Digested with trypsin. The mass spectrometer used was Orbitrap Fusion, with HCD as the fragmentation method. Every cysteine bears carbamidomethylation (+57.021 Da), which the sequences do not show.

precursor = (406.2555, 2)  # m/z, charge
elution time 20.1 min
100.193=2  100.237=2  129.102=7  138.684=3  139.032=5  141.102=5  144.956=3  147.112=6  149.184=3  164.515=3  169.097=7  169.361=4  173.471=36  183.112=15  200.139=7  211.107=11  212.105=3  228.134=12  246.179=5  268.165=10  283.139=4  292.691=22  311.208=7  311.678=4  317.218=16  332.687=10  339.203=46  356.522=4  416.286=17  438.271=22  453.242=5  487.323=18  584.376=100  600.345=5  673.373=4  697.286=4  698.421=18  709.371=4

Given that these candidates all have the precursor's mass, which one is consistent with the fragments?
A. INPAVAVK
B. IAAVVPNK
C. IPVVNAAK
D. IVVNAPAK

The answer is A.

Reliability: very high, 99%
Explained peaks: 129.102 (y1-H2O), 141.102 (internal PA-CO), 147.112 (y1), 169.097 (internal PA), 200.139 (a2), 211.107 (b2-NH3), 228.134 (b2), 246.179 (y2), 268.165 (internal PAV), 283.139 (internal NPA), 292.691 (y6++), 317.218 (y3), 339.203 (internal PAVA), 416.286 (y4), 438.271 (internal PAVAV), 487.323 (y5), 584.376 (y6), 698.421 (y7)